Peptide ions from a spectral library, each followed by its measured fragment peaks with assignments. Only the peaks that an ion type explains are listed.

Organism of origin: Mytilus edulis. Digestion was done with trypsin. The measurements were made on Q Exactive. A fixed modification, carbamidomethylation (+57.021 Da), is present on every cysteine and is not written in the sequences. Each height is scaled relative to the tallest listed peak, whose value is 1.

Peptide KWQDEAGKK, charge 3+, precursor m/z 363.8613
84.045[0.33] imm. E-H2O
84.081[1.00] imm. K-NH3
88.040[0.13] imm. D
101.071[0.04] imm. Q
101.108[0.04] a1
102.055[0.39] imm. E
129.102[0.93] y1-H2O
130.086[0.14] y1-NH3
147.113[0.21] y1
159.092[0.21] imm. W
202.137[0.07] y4(2+)
257.161[0.04] internal-AGK
257.197[0.02] y2-H2O
257.653[0.10] y5-H2O(2+)
275.207[0.05] y2
298.155[0.10] b2-NH3
315.181[0.07] b2
332.230[0.22] y3
379.689[0.03] y7-NH3(2+)
386.201[0.04] internal-EAGK
403.266[0.27] y4
425.232[0.02] b3-H2O
426.212[0.06] b3-NH3
430.169[0.04] internal-WQD
443.240[0.07] b3
514.300[0.07] y5-H2O
532.311[0.03] y5
541.240[0.12] b4-NH3
558.267[0.18] b4
647.336[0.04] y6
670.284[0.03] b5-NH3
687.313[0.03] b5
758.371[0.04] y7-NH3
775.396[0.02] y7
Confidence: almost certain

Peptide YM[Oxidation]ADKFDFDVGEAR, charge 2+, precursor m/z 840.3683
120.080[0.46] imm. F
136.075[0.77] imm. Y
175.118[0.29] y1
246.155[0.29] y2
311.104[0.15] b2
531.284[0.57] y5
793.377[0.68] y7
908.407[0.78] y8
1055.469[1.00] y9
1183.554[0.22] y10
1298.608[0.21] y11
1369.636[0.53] y12
Confidence: almost certain

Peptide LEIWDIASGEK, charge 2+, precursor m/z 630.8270
102.055[0.15] imm. E
129.102[0.83] y1-H2O
130.086[0.20] y1-NH3
147.113[0.29] y1
159.091[0.34] imm. W
201.122[0.11] internal-DI-CO
215.139[0.89] a2
229.117[0.05] internal-DI
243.133[1.00] b2
302.113[0.14] internal-WD
333.176[0.06] y3
356.218[0.04] b3
415.196[0.15] internal-IWD
420.207[0.32] y4
491.245[0.41] y5
604.329[0.26] y6
657.325[0.04] b5
719.357[0.58] y7
905.434[0.77] y8
1018.516[0.34] y9
1147.550[0.05] y10
Confidence: almost certain

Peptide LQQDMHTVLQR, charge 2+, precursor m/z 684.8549
101.071[0.36] imm. Q
110.071[0.87] imm. H
175.118[0.81] y1
225.121[0.16] b2-NH3
242.149[0.74] b2
416.259[0.37] y3
515.330[0.49] y4
555.769[0.44] y9-NH3(2+)
616.375[0.78] y5
619.302[0.27] y10-H2O(2+)
619.797[0.69] y10-NH3(2+)
753.434[0.82] y6
884.476[0.74] y7
999.505[0.64] y8
1110.524[0.31] y9-NH3
1127.562[1.00] y9
Confidence: almost certain